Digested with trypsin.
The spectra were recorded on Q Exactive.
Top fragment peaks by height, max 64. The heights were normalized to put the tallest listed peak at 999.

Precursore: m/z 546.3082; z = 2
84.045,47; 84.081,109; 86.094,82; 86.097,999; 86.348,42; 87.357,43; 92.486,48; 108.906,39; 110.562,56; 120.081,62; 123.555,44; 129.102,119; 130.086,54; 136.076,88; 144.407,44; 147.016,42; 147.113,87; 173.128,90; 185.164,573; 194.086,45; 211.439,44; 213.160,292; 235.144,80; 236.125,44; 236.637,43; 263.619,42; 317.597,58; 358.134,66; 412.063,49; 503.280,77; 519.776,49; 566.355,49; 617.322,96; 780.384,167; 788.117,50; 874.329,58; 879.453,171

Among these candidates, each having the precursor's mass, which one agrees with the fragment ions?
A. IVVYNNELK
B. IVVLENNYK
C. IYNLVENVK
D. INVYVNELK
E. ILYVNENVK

IVVYNNELK, choice A. Matching the b and y ions to the spectrum gives 6 for A, 4 for B, 1 for C, 2 for D and 1 for E.

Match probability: 0.99
Peak identities: 147.113: y1, 503.280: y4, 617.322: y5, 780.384: y6, 879.453: y7, 213.160: b2, 129.102: y1-18, 130.086: y1-17, 185.164: a2, 358.134: int(NNE), 84.045: Imm-E-18, 84.081: Imm-K-17, 86.097: Imm-L/I, 136.076: Imm-Y